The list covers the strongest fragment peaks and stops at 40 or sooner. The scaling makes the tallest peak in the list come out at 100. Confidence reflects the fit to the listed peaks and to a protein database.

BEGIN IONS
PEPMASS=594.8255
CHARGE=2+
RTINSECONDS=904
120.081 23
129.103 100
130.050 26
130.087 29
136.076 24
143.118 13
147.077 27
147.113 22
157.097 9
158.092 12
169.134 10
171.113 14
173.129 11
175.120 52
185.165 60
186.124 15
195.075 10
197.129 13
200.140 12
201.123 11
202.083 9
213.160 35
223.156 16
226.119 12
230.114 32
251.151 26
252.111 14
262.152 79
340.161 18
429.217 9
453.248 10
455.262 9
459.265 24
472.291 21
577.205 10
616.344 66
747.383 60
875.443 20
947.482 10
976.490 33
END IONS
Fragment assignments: y1+ (175.120); y4+ (472.291); y6+ (616.344); y7+ (747.383); y8+ (875.443); y9+ (976.490); b2+ (213.160); y1-NH3+ (158.092); y4-NH3+ (455.262); y8-H2O++ (429.217); a2+ (185.165)
Sequence: VLTQMGSPSIR
Confidence: almost certain, 99%
Formula: C50H89N15O16S; Theoretical neutral mass: 1187.6332 Da; Precursor error: +2.7 ppm; Intensity explained: 38%; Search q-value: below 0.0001; Organism: Homo sapiens; Precursor neutral mass: 1187.636 Da

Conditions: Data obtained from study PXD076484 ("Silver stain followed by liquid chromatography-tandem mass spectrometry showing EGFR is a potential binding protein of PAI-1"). Material from Homo sapiens was analysed. Recorded for this sample: strain: Panc-1; material: pancreatic ductal adenocarcinoma cells; treatment: pull-down with bait Flag-PAI-1; extract: anti-Flag immunoprecipitate. Cleavage enzyme: trypsin. Setup: Q Exactive Plus, HCD.